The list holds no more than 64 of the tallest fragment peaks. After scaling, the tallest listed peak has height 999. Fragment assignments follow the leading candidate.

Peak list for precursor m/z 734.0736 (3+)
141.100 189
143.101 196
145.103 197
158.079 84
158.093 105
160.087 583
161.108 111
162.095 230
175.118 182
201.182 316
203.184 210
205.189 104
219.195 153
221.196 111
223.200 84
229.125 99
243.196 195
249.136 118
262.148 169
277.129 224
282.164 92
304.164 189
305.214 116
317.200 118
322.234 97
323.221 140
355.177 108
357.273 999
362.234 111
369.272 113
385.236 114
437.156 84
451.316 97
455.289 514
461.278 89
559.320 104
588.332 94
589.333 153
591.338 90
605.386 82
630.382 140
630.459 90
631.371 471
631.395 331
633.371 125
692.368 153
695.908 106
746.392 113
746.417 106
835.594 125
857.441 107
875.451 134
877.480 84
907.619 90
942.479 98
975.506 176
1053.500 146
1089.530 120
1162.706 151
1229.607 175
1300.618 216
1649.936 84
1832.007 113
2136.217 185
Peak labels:
ion	m/z
y1 +R	175.118
y2 +E	304.164
y6	746.392
y7 +E	875.451
y9 +DV	1089.530
b3 +[iTRAQ8plex]-K[iTRAQ8plex]VA	907.619
y1-NH3	158.093
y7-H2O	857.441
b6-CH4SO	1162.706
cleaved tag	305.214
Peptide call: [iTRAQ8plex]-K[iTRAQ8plex]VAGM[Oxidation]DVELTVEER, probability 0.90
PTMs: an iTRAQ 8-plex tag on the N-terminus, an iTRAQ 8-plex tag on K1 and oxidation on M5; Matched intensity: 12%; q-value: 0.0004; Protein: 14-3-3 protein epsilon (Ywhae, P62259); Position in protein: 29-42; Protein's organism: Mus musculus; Order not shown by the fragments: K1-A3, G4-M5, D6-V7, L9-E12

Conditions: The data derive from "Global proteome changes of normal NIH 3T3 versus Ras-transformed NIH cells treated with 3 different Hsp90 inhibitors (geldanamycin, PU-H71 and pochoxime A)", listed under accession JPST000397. In terms of species, the sample is from Mus musculus. Experimental condition: material: cultured fibroblast cells; time: 24 h treatment; medium: DMEM with 10% fetal bovine serum; mixed in run: normal NIH-3T3 and Ras-transformed NIH-3T3 cells treated with vehicle (DMSO), geldanamycin, PU-H71 or pochoxime A. The protease used was trypsin. What were the spectra measured on? TripleTOF 5600.